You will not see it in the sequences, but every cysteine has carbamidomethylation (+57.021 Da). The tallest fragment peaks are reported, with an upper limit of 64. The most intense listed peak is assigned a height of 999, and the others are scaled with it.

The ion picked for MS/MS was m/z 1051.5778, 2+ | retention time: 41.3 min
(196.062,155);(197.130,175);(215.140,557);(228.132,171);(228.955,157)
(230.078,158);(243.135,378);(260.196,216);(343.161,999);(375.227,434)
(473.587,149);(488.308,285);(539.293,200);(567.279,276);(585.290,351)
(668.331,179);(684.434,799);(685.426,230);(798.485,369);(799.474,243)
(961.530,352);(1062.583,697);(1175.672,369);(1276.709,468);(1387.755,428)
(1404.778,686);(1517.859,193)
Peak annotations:
  260.196 y(2) +IK
  375.227 y(3) +D
  488.308 y(4) +I
  684.434 y(6) +PV
  798.485 y(7) +N
  961.530 y(8) +Y
  1062.583 y(9) +T
  1175.672 y(10) +L
  1276.709 y(11) +T
  1404.778 y(12) +Q
  1517.859 y(13) +I
  243.135 b(2) +EI
  585.290 b(5) +LND
  1387.755 y(12)-NH3
  567.279 b(5)-H2O
  215.140 a(2)
  197.130 internal-PV
  230.078 internal-ND
  343.161 internal-LND
First choice: EILNDIQTLTYNPVIDIK
Probability correct: 99%
PTMs: none
Molecular formula: C95H156N22O31
Calculated mass: 2101.1307 Da
Error: +4.9 ppm
Backbone bonds with an ion: 12 of 17
Order not shown by the fragments: E1-I2, L3-D5, P13-V14, I17-K18

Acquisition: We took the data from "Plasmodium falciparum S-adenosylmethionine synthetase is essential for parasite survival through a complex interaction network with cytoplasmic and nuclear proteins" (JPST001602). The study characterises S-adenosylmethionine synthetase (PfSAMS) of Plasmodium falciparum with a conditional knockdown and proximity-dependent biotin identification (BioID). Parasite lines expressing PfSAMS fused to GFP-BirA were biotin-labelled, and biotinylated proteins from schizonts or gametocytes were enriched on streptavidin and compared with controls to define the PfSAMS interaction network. Sample details: organism: Plasmodium falciparum; strain: NF54; extract: streptavidin pull-down of biotinylated proteins; method: nanoLC-MS/MS Orbitrap Exploris 480 DDA positive mode. Proteolytic enzyme: trypsin. Fragmented using HCD.